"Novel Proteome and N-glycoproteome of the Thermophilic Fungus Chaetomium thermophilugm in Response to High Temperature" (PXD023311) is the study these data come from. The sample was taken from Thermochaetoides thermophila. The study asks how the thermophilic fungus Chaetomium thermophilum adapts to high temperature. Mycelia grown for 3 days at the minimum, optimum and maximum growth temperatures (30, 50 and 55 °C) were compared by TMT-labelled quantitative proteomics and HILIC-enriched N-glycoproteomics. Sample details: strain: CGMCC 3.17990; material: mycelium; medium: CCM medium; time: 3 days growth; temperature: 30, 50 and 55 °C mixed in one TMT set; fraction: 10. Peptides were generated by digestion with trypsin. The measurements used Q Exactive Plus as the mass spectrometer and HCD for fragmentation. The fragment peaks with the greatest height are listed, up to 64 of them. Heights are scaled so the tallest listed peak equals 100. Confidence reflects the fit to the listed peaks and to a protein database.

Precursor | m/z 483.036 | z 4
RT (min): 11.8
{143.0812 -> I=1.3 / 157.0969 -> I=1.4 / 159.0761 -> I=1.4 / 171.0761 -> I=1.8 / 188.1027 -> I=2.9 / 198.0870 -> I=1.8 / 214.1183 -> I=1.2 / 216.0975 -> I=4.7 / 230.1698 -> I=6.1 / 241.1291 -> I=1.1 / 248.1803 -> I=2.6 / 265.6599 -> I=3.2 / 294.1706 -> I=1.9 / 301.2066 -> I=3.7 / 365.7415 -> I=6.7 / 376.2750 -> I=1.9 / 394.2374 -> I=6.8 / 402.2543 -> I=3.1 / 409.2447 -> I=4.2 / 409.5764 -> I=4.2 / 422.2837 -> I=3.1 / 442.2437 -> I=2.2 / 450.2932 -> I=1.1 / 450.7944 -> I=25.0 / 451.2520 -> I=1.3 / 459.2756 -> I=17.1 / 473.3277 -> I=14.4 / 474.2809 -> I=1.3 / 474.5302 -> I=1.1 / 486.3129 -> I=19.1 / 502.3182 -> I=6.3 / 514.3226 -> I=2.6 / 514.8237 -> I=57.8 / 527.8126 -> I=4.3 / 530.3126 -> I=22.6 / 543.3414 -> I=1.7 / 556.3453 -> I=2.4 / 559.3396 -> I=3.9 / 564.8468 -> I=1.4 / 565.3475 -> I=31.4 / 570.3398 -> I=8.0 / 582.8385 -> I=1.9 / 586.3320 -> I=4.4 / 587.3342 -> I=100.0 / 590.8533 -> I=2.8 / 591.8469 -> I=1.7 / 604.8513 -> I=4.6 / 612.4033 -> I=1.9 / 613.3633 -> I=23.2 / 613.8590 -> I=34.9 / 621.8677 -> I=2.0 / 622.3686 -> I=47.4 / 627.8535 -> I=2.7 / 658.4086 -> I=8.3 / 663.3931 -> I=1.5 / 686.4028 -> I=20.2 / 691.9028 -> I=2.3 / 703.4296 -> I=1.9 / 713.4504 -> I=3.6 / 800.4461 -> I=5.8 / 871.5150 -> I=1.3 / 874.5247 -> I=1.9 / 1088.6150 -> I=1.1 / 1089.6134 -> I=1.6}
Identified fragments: {"y1": 376.28, "y2": 473.33, "y4^2+": 365.74, "y5^2+": 422.28, "y6^2+": 450.79, "y7^2+": 486.31, "y8^2+": 514.82, "y9^2+": 565.35, "y10^2+": 622.37, "b1": 301.21, "b2": 402.25, "b3": 459.28, "b4": 530.31, "b5": 587.33, "b6": 686.40, "b7": 800.45, "y3-NH3": 612.40, "y4-NH3": 713.45, "y9-H2O^2+": 556.35, "y10-H2O^2+": 613.36, "y10-NH3^2+": 613.86, "y11-NH3^2+": 663.39, "y12-NH3^2+": 691.90, "a4": 502.32, "a5": 559.34, "a6": 658.41, "internal GV": 157.10, "internal TG": 159.08, "internal NT-CO": 188.10, "internal NT-H2O": 198.09, "internal VN": 214.12, "internal NT": 216.10, "cleaved tag": 230.17}
Assignment: [TMT6plex]-ATGAGVNTGAGITRPK[TMT6plex] - 99%
Protein match: Uncharacterized protein (CTHT_0042140, G0SAG0)
Position in protein: 45-60
Precursor neutral mass: 1928.115 Da